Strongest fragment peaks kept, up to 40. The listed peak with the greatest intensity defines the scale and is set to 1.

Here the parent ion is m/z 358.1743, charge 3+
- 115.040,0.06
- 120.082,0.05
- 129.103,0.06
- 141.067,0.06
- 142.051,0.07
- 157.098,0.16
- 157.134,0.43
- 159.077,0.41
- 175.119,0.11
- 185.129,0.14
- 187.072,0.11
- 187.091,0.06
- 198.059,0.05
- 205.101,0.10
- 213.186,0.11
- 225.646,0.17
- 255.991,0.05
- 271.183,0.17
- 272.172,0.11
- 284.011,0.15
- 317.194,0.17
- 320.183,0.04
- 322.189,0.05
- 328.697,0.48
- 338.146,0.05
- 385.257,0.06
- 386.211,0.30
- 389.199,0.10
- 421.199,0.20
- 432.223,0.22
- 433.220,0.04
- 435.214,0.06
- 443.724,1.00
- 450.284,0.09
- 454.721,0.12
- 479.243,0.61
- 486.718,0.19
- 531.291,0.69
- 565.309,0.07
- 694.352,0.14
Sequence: N(+0.98)ADDDRIPR
Certainty: very strong, 99%
Modified residues: deamidation on N1
Calculated mass: 1071.4945 Da
Share of listed intensity explained: 47%
Bond coverage: 8 of 8
Protein match: Eukaryotic translation initiation factor 3 subunit A (EIF3A, Q14152)
Observed mass: 1071.501 Da
Residues whose order the peaks leave open: none
What each peak is:
- 115.040,0.06 "n/a"
- 120.082,0.05 "n/a"
- 129.103,0.06 "n/a"
- 141.067,0.06 "n/a"
- 142.051,0.07 "n/a"
- 157.098,0.16 "n/a"
- 157.134,0.43 "n/a"
- 159.077,0.41 "a2"
- 175.119,0.11 "y1"
- 185.129,0.14 "n/a"
- 187.072,0.11 "b2"
- 187.091,0.06 "n/a"
- 198.059,0.05 "n/a"
- 205.101,0.10 "n/a"
- 213.186,0.11 "n/a"
- 225.646,0.17 "n/a"
- 255.991,0.05 "n/a"
- 271.183,0.17 "y4²⁺"
- 272.172,0.11 "y2"
- 284.011,0.15 "n/a"
- 317.194,0.17 "n/a"
- 320.183,0.04 "y5-NH3²⁺"
- 322.189,0.05 "n/a"
- 328.697,0.48 "y5²⁺"
- 338.146,0.05 "n/a"
- 385.257,0.06 "y3"
- 386.211,0.30 "y6²⁺"
- 389.199,0.10 "n/a"
- 421.199,0.20 "n/a"
- 432.223,0.22 "n/a"
- 433.220,0.04 "n/a"
- 435.214,0.06 "y7-NH3²⁺"
- 443.724,1.00 "y7²⁺"
- 450.284,0.09 "n/a"
- 454.721,0.12 "n/a"
- 479.243,0.61 "y8²⁺"
- 486.718,0.19 "n/a"
- 531.291,0.69 "n/a"
- 565.309,0.07 "n/a"
- 694.352,0.14 "n/a"

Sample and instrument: The sample comes from Homo sapiens. Protein digestion was performed with trypsin. Frag. method: HCD.